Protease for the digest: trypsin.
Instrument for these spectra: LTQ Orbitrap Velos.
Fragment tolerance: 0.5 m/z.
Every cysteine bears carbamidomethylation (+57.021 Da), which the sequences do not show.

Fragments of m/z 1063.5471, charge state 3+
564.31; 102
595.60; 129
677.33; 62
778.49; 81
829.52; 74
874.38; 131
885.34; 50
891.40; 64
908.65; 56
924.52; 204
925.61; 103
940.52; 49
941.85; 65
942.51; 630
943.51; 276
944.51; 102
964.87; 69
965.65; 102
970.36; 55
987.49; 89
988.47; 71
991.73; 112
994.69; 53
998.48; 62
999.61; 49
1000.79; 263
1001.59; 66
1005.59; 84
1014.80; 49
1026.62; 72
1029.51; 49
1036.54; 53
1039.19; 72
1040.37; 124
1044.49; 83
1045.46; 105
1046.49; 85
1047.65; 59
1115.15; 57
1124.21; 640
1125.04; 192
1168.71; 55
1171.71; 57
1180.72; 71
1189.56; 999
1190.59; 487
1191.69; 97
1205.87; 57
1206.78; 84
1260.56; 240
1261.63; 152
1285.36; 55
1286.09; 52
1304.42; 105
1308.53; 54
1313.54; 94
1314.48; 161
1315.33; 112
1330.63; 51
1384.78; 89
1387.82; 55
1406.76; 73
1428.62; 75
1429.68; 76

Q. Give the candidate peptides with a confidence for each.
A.
1) TIEAFGPLLPEFLGGSADLAPSNLTLWSGSK [99%]

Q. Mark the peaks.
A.
* 564.31 = y_5
* 677.33 = y_6
* 778.49 = y_7
* 891.40 = y_8
* 1005.59 = y_9
* 1189.56 = y_11
* 595.60 = y_11²⁺
* 1260.56 = y_12
* 1124.21 = y_22²⁺
* 1180.72 = y_23²⁺
* 1314.48 = y_26²⁺
* 1387.82 = y_27²⁺
* 829.52 = b_8
* 942.51 = b_9
* 1168.71 = b_11
* 1428.62 = b_13
* 908.65 = b_18²⁺
* 1000.79 = b_20²⁺
* 1313.54 = b_26²⁺
* 874.38 = y_8-NH3
* 987.49 = y_9-H2O
* 924.52 = b_9-H2O
* 991.73 = b_20-H2O²⁺
* 1304.42 = b_26-H2O²⁺
* 925.61 = b_9-H2O M+1
* 943.51 = b_9 M+1
* 1190.59 = y_11 M+1
* 1261.63 = y_12 M+1
* 1429.68 = b_13 M+1

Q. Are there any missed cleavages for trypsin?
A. None.

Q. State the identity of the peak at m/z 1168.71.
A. At m/z 1168.71: b_11, corresponding to the first 11 residues (TIEAFGPLLPE), charge 1+.